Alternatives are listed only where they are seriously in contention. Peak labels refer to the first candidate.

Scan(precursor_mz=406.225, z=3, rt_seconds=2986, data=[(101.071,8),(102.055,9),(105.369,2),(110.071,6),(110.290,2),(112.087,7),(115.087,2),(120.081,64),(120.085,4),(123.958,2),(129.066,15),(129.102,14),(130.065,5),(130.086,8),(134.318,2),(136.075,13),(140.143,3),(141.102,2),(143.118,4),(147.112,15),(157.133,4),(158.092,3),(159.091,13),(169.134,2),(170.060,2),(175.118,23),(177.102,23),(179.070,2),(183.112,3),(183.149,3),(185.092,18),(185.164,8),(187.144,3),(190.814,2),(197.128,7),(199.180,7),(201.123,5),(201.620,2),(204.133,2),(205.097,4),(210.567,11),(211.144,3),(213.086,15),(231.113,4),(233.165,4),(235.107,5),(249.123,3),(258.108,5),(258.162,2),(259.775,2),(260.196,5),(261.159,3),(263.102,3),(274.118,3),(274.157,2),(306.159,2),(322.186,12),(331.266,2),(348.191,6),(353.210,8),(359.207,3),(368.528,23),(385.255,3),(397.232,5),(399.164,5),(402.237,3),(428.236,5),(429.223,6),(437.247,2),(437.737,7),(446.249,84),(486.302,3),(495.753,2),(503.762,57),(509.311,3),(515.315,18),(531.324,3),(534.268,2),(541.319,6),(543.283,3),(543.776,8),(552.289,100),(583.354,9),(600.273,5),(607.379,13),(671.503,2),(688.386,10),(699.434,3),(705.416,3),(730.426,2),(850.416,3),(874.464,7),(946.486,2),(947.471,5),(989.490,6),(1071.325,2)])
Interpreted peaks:
mz,ion
175.118,y1
705.416,y5
353.210,y5^2+
446.249,y6^2+
503.762,y7^2+
552.289,y8^2+
368.528,y8^3+
211.144,b2
158.092,y1-NH3
428.236,y3-NH3
541.319,y4-NH3
688.386,y5-NH3
874.464,y6-NH3
437.737,y6-NH3^2+
989.490,y7-NH3
543.283,y8-H2O^2+
543.776,y8-NH3^2+
183.149,a2
185.092,PD-CO internal
213.086,PD internal
233.165,FL-CO internal
261.159,FL internal
399.164,PDW internal
112.087,imm R-NH3
120.081,imm F
159.091,imm W
Proposed sequence: IPDWFLNRR, probability 99%
Monoisotopic mass: 1215.6513 Da | Protein match: Small ribosomal subunit protein uS13 (LOC116300701, A0A6P8IFF3) | Location: 79-87 | Measured neutral mass: 1215.653 Da | Stretches of unproven order: F5-R8

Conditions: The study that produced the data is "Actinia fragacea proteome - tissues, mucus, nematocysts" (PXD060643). The sample originates from Actinia fragacea. Sample conditions: material: nematocysts; extract: SDT buffer protein extract, trypsin digest. The sample was digested using trypsin. Instrument of acquisition: Q Exactive HF.